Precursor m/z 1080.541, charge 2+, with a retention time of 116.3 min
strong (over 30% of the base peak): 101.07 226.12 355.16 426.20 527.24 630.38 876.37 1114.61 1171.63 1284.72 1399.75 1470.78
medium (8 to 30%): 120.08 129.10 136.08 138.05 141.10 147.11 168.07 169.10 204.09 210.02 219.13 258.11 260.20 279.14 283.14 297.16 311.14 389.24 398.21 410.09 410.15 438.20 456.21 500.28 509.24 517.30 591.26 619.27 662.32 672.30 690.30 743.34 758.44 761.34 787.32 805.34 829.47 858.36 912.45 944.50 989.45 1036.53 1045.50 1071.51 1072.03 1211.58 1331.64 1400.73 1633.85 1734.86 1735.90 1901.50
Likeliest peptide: APQETYADIGGLDAQIQEIK [almost certain, 99%]
Mods: none
Source protein: AAA+ ATPase domain-containing protein (DPMN_071400, A0A9D3Z281)
Precursor neutral mass: 2159.067 Da
Peaks accounted for: 147.11 y1; 260.20 y2; 389.24 y3; 517.30 y4; 630.38 y5; 758.44 y6; 829.47 y7; 944.50 y8; 1114.61 y10; 1171.63 y11; 1284.72 y12; 1399.75 y13; 1470.78 y14; 1633.85 y15; 1734.86 y16; 169.10 b2; 297.16 b3; 426.20 b4; 527.24 b5; 690.30 b6; 761.34 b7; 876.37 b8; 989.45 b9; 129.10 y1-H2O; 500.28 y4-NH3; 279.14 b3-H2O; 509.24 b5-H2O; 672.30 b6-H2O; 743.34 b7-H2O; 858.36 b8-H2O; 141.10 a2; 398.21 a4; 662.32 a6; 1072.03 parent-NH3^2+; 226.12 int. PQ; 258.11 int. QE; 355.16 int. PQE; 456.21 int. PQET; 619.27 int. PQETY; 101.07 imm(Q); 136.08 imm(Y)

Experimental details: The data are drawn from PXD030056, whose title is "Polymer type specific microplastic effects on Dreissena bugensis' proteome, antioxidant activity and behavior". The biological material was derived from Dreissena rostriformis bugensis. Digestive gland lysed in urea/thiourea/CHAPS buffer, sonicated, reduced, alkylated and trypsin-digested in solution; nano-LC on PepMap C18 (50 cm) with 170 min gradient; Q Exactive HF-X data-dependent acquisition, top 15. Sample conditions: material: digestive gland. The digesting enzyme was trypsin. Spectra from Q Exactive HF-X.